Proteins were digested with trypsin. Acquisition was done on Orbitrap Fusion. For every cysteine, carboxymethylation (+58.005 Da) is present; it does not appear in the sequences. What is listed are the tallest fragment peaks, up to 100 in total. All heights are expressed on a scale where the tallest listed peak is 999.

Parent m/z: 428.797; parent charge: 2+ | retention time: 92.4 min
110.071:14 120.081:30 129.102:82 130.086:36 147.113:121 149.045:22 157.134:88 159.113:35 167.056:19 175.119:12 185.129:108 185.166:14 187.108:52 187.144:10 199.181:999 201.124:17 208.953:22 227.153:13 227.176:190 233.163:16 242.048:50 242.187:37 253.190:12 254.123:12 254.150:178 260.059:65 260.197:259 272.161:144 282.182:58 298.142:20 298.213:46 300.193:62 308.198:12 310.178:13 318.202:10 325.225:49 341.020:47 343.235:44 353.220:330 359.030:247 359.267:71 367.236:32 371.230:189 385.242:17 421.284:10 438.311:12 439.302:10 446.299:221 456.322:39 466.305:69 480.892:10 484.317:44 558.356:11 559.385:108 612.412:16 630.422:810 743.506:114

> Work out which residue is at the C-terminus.
Residue: lysine (K).

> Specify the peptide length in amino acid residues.
The peptide has 8 residues.

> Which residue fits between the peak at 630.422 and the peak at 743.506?
The residue mass of leucine or isoleucine (L/I) is 113.084, which matches the gap of 113.084.

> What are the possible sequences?
LIAISVLK
Est. probability: 99%
Could also be: none found

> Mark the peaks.
129.102 = y1-H2O, 130.086 = y1-NH3, 147.113 = y1, 157.134 = internal IA-CO, 159.113 = internal SV-CO, 185.129 = internal IA, 187.108 = internal SV, 199.181 = a2, 201.124 = internal IS, 227.176 = b2, 242.187 = y2-H2O, 254.150 = internal AIS-H2O, 260.197 = y2, 272.161 = internal AIS, 282.182 = internal ISV-H2O, 298.213 = b3, 300.193 = internal ISV, 359.267 = y3, 371.230 = internal AISV, 446.299 = y4, 559.385 = y5, 612.412 = y6-H2O, 630.422 = y6, 743.506 = y7

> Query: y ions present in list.
y1, y2, y3, y4, y5, y6 and y7.